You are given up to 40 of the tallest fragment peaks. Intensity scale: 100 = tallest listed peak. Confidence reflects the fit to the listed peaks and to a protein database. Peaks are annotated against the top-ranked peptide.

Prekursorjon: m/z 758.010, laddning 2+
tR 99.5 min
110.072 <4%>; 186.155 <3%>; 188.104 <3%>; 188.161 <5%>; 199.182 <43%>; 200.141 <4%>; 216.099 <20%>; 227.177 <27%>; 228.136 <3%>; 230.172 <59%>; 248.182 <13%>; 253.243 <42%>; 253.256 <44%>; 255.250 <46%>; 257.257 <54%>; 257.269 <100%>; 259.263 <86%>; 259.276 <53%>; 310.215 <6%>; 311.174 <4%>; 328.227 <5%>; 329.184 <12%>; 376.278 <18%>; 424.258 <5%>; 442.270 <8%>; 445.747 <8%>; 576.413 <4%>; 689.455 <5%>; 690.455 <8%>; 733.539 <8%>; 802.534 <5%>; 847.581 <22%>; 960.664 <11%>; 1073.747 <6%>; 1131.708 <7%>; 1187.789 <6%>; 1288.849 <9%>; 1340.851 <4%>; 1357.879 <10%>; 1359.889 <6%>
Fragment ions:
376.278	y1+
733.539	y2+
847.581	y3+
960.664	y4+
1073.747	y5+
1187.789	y6+
1288.849	y7+
227.177	b2+
328.227	b3+
442.270	b4+
310.215	b3-H2O+
424.258	b4-H2O+
199.182	a2+
311.174	internal-ITN-H2O
329.184	internal-ITN
230.172	tag ion
Ranked matches:
1) LITNLINK[TMT6plex]K[TMT6plex]: 0.99
Mods: a TMT 6/10/11-plex tag on K8 and a TMT 6/10/11-plex tag on K9
Formula: C64[13C]8H129N15[15N]2O17
Calculated monoisotopic mass: 1513.9961 Da
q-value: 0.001
Protein match: Vitellogenin domain-containing protein (MGAL_10B076141, A0A8B6HLJ4)
Location: 393-401
Precursor neutral mass: 1514.005 Da
Residues whose order the peaks leave open: none

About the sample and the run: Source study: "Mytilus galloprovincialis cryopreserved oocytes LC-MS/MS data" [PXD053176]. The material is from Mytilus galloprovincialis. Sample details: material: oocytes; multiplexed conditions: seawater control, DMSO 1.5 M, ethylene glycol 1.5 M, each cryoprotectant with flash freezing or monitored slow freezing; fraction: 8. Protease for the digest: trypsin. Note that the instrument was LTQ Orbitrap Elite.